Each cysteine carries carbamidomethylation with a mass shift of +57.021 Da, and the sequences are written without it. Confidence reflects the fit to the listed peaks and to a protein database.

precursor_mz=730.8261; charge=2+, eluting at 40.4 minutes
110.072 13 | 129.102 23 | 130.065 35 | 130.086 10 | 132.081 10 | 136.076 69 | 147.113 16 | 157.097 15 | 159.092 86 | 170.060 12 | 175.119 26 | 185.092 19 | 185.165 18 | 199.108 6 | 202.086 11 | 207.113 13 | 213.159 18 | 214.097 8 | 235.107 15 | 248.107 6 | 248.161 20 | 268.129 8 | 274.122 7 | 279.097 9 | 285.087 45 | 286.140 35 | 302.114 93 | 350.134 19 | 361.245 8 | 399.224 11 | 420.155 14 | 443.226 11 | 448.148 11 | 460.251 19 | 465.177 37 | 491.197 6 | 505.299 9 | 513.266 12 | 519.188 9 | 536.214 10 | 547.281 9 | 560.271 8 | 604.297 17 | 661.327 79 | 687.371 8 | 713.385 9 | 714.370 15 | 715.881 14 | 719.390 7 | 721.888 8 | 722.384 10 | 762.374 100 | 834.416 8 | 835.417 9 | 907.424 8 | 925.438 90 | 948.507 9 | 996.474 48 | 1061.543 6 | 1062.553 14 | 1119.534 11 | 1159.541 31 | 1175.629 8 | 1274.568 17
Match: WDYAYTGGSPTSR (99%)
Modified residues: none
Chemical formula: C65H89N17O22
Monoisotopic mass: 1459.6368 Da
Precursor error: +0.6 ppm
Share of listed intensity explained: 64%
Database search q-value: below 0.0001
Protein: Monooxygenase, flavin-binding family (MXAN_2872, Q1D8E0)
Residues: 223-235
Order not fixed by the main ion series: P10-S12
Fragment matches: 175.119 y1, 460.251 y4, 547.281 y5, 661.327 y7, 762.374 y8, 925.438 y9, 996.474 y10, 1159.541 y11, 1274.568 y12, 302.114 b2, 465.177 b3, 536.214 b4, 443.226 y4-NH3, 907.424 y9-H2O, 274.122 a2, 157.097 int SP-CO, 185.092 int SP, 199.108 int PT, 207.113 int YA-CO, 235.107 int YA, 268.129 int SPT-H2O, 279.097 int DY, 286.140 int SPT, 350.134 int DYA, 136.076 immonium Y, 159.092 immonium W

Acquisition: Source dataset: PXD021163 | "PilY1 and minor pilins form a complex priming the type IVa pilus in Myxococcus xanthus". Taxon: Myxococcus xanthus DK 1622. Sample conditions: strain: DK1622 derivative. The digestion used trypsin. The mass spectrometer was Q Exactive.